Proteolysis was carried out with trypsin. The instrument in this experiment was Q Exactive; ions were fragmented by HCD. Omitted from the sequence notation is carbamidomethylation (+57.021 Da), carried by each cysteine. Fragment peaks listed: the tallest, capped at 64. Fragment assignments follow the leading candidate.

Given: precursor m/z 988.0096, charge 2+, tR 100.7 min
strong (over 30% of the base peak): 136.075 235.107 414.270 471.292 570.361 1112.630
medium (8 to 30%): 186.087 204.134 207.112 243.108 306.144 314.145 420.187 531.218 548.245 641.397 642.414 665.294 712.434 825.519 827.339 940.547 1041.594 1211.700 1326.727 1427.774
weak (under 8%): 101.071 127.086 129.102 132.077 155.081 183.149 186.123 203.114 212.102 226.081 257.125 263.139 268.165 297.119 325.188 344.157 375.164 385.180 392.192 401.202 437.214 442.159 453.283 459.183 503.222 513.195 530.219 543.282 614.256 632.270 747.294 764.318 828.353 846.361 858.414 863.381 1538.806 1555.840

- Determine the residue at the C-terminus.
  K (lysine).

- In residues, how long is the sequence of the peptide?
  Residues: 20.

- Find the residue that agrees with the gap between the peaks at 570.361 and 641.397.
  They sit 71.036 apart, and that matches alanine (A) (residue mass 71.037).

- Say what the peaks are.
  204.134  y(2)
414.270  y(4)
471.292  y(5)
570.361  y(6)
641.397  y(7)
712.434  y(8)
825.519  y(9)
940.547  y(10)
1041.594  y(11)
1112.630  y(12)
1211.700  y(13)
1326.727  y(14)
1427.774  y(15)
1555.840  y(16)
235.107  b(2)
306.144  b(3)
420.187  b(4)
548.245  b(5)
764.318  b(7)
863.381  b(8)
129.102  y(1)-H2O
186.123  y(2)-H2O
1538.806  y(16)-NH3
531.218  b(5)-NH3
632.270  b(6)-NH3
747.294  b(7)-NH3
846.361  b(8)-NH3
207.112  a(2)
392.192  a(4)
127.086  internal-GP-CO
155.081  internal-GP
186.087  internal-AN
243.108  internal-NQ
257.125  internal-AAN
268.165  internal-GPL
314.145  internal-ANQ
325.188  internal-AVGP
344.157  internal-NQT
385.180  internal-AANQ
401.202  internal-ATDL
459.183  internal-NQTD
101.071  Imm-Q
136.075  Imm-Y

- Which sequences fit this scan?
  YAANQTDVATDLAAVGPLGK
Confidence in the match: very strong

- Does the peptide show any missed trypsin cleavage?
  Missed sites: 0.